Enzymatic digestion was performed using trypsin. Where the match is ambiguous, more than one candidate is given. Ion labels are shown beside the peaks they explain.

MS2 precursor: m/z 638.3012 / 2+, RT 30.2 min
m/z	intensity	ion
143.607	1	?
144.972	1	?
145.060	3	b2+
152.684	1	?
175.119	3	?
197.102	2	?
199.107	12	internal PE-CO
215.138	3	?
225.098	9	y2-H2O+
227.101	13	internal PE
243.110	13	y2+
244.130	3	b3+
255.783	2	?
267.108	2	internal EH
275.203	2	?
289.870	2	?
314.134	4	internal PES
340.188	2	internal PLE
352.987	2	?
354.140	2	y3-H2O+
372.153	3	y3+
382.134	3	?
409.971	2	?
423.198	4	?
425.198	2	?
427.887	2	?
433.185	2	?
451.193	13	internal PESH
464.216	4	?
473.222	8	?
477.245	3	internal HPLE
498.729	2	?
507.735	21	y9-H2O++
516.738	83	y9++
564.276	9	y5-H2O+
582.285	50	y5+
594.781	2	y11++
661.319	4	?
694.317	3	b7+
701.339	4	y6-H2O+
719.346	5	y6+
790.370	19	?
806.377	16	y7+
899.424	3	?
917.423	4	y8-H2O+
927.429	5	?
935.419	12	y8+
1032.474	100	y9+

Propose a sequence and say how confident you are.
SGVPESHPLEHS [99%]

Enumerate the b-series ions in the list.
b2, b3 and b7.

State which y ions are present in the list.
y2, y3, y5, y6, y7, y8, y9 and y11.

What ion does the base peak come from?
m/z 1032.474 is assigned as y9+, that is, the last 9 residues (PESHPLEHS), charge 1+.

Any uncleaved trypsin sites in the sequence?
No, none.